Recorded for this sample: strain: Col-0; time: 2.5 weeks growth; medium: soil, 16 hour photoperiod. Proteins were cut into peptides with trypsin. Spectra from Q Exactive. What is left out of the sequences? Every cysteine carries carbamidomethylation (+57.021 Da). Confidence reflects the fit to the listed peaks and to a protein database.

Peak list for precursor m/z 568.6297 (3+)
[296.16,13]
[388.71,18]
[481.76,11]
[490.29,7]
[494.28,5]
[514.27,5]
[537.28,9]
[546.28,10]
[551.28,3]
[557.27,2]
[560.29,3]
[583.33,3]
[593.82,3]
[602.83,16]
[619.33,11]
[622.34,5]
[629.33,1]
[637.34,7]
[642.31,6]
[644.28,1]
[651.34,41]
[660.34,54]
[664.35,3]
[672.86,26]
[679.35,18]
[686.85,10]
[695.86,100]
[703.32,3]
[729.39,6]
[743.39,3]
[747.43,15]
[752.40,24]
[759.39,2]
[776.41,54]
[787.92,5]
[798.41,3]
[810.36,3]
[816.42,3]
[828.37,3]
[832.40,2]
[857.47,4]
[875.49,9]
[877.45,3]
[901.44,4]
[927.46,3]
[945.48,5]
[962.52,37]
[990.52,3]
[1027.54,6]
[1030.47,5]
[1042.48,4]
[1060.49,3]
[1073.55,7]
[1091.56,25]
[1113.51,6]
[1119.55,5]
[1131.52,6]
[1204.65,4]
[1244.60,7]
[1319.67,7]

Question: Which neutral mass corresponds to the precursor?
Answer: 1702.867 Da, calculated as (m/z − 1.00728) × 3.

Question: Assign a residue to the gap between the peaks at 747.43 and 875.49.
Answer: Subtraction gives 128.06, which matches the residue mass of glutamine (Q) (128.06).

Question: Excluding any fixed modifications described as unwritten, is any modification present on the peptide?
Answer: Yes: formylation on S5.

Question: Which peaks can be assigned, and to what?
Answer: {"296.16": "b3-H2O+", "481.76": "y8++", "490.29": "y4+", "537.28": "y9-H2O++", "546.28": "y9++", "593.82": "y10-H2O++", "602.83": "y10++", "619.33": "y5+", "651.34": "y11-H2O++", "660.34": "y11++", "686.85": "y12-H2O++", "695.86": "y12++", "743.39": "y13-H2O++", "747.43": "y6+", "752.40": "y13++", "787.92": "y14++", "875.49": "y7+", "962.52": "y8+", "1073.55": "y9-H2O+", "1091.56": "y9+", "1204.65": "y10+", "1319.67": "y11+"}

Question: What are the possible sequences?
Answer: EALAS(fo)LESQKEETIK
Assignment confidence: 90%

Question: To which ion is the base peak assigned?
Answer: m/z 695.86 represents y12++, namely the last 12 residues (ASLESQKEETIK), charge 2+.

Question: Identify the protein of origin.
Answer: AT4g32260/F10M6_100 (PDE334, Q42139), residues 185 to 199; number of other genes with the same peptide: 1.